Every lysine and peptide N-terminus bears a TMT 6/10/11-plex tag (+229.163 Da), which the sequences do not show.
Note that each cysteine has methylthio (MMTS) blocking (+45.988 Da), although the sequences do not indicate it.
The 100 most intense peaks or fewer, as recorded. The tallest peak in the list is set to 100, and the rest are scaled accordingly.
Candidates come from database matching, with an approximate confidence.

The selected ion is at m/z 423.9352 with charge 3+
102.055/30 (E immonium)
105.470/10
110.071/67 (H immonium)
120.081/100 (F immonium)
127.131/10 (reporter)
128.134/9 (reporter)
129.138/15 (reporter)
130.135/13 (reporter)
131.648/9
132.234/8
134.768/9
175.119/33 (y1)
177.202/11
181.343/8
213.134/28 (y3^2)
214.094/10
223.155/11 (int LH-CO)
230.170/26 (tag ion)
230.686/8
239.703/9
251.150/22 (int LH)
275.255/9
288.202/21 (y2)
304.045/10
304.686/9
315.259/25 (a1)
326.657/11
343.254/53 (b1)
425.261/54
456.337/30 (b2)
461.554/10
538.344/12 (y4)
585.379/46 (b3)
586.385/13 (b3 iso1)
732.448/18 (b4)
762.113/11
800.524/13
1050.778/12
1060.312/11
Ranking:
* LIEFLHLR (99%)
Modified residues: only the fixed ones
Monoisotopic mass: 1268.7808 Da
Precursor error: +2.3 ppm
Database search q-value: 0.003
Protein match: 11-beta-hydroxysteroid dehydrogenase 1 (HSD11B1, Q7M3I4)
Residues: 275-282
Taxon: Oryctolagus cuniculus
Stretches of unproven order: none

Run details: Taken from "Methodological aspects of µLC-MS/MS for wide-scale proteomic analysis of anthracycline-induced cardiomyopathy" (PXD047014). Sample species: Oryctolagus cuniculus. Sample conditions: strain: New Zealand White; material: left ventricular myocardium; tmt channels: daunorubicin-treated and saline control, 3 animals each. The proteins were cleaved with trypsin. Acquisition details: instrument Q Exactive, fragmentation HCD.